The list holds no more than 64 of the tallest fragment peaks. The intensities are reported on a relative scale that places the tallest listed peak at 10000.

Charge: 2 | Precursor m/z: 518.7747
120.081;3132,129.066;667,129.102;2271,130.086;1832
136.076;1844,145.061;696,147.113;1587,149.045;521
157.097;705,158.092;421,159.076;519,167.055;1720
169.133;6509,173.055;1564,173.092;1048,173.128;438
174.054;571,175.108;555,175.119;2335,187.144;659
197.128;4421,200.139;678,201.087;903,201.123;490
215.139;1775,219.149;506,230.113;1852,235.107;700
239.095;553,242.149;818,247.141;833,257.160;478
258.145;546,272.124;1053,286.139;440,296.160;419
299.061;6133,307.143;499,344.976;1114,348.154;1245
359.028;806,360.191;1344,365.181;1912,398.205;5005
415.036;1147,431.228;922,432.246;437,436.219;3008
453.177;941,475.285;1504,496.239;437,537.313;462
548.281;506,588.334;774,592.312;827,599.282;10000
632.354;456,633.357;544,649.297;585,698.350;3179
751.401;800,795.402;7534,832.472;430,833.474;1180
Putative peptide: AGIPVYAW[+31.9898]K (prob. 0.90)
Modifications: dioxidation on W8; Molecular formula: C50H73N11O13; Mass error: -3.9 ppm; Share of listed intensity explained: 45%; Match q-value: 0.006; Order not shown by the fragments: A1-G2
Labelled peaks: 129.066 b2, 129.102 y1-H2O, 130.086 y1-NH3, 136.076 immonium Y, 147.113 y1, 242.149 b3, 348.154 y2-NH3, 360.191 internal PVY, 365.181 y2, 398.205 y6^2, 431.228 internal PVYA, 436.219 y3, 453.177 internal YAW[+31.9898], 599.282 y4, 649.297 internal PVYAW[+31.9898], 698.350 y5, 795.402 y6

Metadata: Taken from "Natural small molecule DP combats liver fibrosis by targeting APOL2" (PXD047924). The analysed material came from Homo sapiens. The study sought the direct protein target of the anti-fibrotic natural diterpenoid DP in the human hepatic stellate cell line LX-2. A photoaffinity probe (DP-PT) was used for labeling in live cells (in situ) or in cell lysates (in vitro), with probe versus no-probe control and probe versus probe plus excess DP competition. Conditions of this sample: strain: LX-2; material: hepatic stellate cells (live-cell labeling); comparison: 20 µM DP-PT probe versus 20 µM DP-PT probe plus 100 µM DP. Digestion enzyme: trypsin. Acquired on Q Exactive with HCD.